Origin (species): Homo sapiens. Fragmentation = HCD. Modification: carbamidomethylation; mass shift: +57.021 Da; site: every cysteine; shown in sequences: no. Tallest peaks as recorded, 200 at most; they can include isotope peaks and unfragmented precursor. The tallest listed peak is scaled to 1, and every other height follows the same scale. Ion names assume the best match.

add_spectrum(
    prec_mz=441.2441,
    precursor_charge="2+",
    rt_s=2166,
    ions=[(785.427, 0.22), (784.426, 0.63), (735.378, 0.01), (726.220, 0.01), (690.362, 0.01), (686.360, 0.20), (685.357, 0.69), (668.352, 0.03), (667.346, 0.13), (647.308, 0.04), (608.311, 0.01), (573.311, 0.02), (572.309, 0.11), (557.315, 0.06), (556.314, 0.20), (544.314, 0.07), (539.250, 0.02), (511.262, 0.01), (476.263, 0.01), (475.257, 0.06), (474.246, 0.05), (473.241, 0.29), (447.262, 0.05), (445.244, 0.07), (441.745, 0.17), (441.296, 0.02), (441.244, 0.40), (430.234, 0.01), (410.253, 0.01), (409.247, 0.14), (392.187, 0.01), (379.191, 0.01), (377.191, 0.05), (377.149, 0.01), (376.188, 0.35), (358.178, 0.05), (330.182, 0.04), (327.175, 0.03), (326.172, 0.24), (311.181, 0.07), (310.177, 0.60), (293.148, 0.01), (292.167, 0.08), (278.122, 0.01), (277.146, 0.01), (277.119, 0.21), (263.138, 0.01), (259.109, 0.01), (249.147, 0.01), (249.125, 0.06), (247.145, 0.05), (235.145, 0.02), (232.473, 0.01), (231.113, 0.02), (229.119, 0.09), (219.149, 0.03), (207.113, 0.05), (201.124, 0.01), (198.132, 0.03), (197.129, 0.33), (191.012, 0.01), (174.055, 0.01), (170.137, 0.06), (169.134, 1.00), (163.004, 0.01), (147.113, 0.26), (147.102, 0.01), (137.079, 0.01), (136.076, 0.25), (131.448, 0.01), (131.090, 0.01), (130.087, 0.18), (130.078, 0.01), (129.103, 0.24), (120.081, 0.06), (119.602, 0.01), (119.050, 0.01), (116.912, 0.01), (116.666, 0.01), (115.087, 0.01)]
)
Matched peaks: 120.081 [F immonium]; 129.103 [y1-H2O]; 130.087 [y1-NH3]; 131.090 [y1-NH3+i]; 136.076 [Y immonium]; 137.079 [Y immonium+i]; 147.113 [y1]; 169.134 [a2]; 170.137 [a2+i]; 197.129 [b2]; 198.132 [b2+i]; 201.124 [int VE-CO]; 219.149 [int FV-CO]; 229.119 [int VE]; 235.145 [int VY-CO]; 247.145 [int FV]; 249.125 [int EF-CO]; 259.109 [int EF-H2O]; 263.138 [int VY]; 277.119 [int EF]; 278.122 [int EF+i]; 292.167 [y2-H2O]; 293.148 [y2-NH3]; 310.177 [y2]; 311.181 [y2+i]; 326.172 [b3]; 327.175 [b3+i]; 358.178 [int VEF-H2O]; 376.188 [int VEF]; 377.191 [int VEF+i]; 409.247 [y3]; 410.253 [y3+i]; 441.244 [parent²⁺]; 441.745 [parent²⁺+i]; 445.244 [a4]; 473.241 [b4]; 474.246 [b4+i]; 475.257 [int VEFV]; 476.263 [int VEFV+i]; 539.250 [int EFVY]; 544.314 [a5]; 556.314 [y4]; 557.315 [y4+i]; 572.309 [b5]; 573.311 [b5+i]; 667.346 [y5-H2O]; 668.352 [y5-H2O+i]; 685.357 [y5]; 686.360 [y5+i]; 735.378 [b6]; 784.426 [y6]; 785.427 [y6+i]
Candidate peptides:
- PVEFVYK, 99%
Mods: none; Calculated monoisotopic mass: 880.4695 Da; Error: +4.8 ppm; Bonds covered: 6 of 6; Protein: Synaptic vesicle membrane protein VAT-1 homolog-like (VAT1L, Q9HCJ6); Species: Homo sapiens; Neutral mass: 880.474 Da